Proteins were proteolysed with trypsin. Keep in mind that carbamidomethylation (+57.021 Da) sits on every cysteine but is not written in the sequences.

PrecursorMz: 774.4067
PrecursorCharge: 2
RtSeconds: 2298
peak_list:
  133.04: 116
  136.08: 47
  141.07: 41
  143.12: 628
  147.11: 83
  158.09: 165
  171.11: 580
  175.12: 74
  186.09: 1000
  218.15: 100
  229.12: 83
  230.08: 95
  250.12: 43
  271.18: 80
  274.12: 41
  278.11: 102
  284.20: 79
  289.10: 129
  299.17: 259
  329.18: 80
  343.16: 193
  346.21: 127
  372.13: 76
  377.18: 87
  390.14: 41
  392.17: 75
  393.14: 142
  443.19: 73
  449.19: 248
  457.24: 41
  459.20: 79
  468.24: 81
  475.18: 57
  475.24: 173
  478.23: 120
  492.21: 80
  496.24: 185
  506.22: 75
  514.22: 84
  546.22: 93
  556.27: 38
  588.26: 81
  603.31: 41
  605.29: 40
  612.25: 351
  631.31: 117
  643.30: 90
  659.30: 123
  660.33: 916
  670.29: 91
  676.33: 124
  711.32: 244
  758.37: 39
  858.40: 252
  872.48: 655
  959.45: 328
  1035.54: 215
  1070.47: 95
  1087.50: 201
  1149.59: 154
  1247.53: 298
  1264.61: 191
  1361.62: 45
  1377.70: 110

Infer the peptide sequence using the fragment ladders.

Precursor: m/z 774.4067; charge: 2+; neutral mass: 1546.799 Da.

y fragments, read from the C-terminus, starting with one water and one proton (19.018):
y1 147.11: +128.09 = K
y2 218.15: +71.04 = A
y3 346.21: +128.06 = Q
y4 475.24: +129.03 = E
y5 603.31: +128.07 = Q
y6 660.33: +57.02 = G
y8 872.48: +212.15 = tentatively L/I + V, order unknown
y9 1035.54: +163.06 = Y
y10 1149.59: +114.05 = N
y11 1264.61: +115.02 = D
y12 1377.70: +113.09 = L/I
Beyond the last y ion, up to the whole peptide (MH+): 170.11 = tentatively A + V, or G + L/I, order unknown

b fragments, read from the N-terminus, starting with one proton (1.007):
b2 171.11: +170.10 = tentatively A + V, or G + L/I, order unknown
b3 284.20: +113.09 = L/I
b ion 676.33: +392.13 = an unassigned stretch

These singly charged ions give only part of the sequence: <170.10>LDNY<212.15>GQEQAK. L is written for L/I.

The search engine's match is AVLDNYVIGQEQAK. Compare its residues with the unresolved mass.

AV accounts for the 170.10 gap (calc. 170.106).
VI accounts for the 212.15 gap (calc. 212.152).
The whole peptide comes to 1546.799 Da, against 1546.799 measured.

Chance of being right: 99%
Assigned peaks:
m/z 136.08: imm(Y)
m/z 143.12: a2
m/z 147.11: y1
m/z 158.09: internal GQ-CO
m/z 171.11: b2
m/z 186.09: internal GQ
m/z 218.15: y2
m/z 229.12: internal LD
m/z 230.08: internal DN
m/z 250.12: internal NY-CO
m/z 278.11: internal NY
m/z 284.20: b3
m/z 299.17: internal IGQ
m/z 329.18: y3-NH3
m/z 343.16: internal LDN
m/z 346.21: y3
m/z 377.18: internal NYV
m/z 393.14: internal DNY
m/z 443.19: internal GQEQ
m/z 457.24: y4-H2O
m/z 475.24: y4
m/z 492.21: internal DNYV
m/z 496.24: b5-NH3
m/z 506.22: internal LDNY
m/z 603.31: y5
m/z 643.30: y6-NH3
m/z 659.30: b6-NH3
m/z 660.33: y6
m/z 676.33: b6
m/z 758.37: b7-NH3
m/z 872.48: y8
m/z 1035.54: y9
m/z 1149.59: y10
m/z 1264.61: y11
m/z 1377.70: y12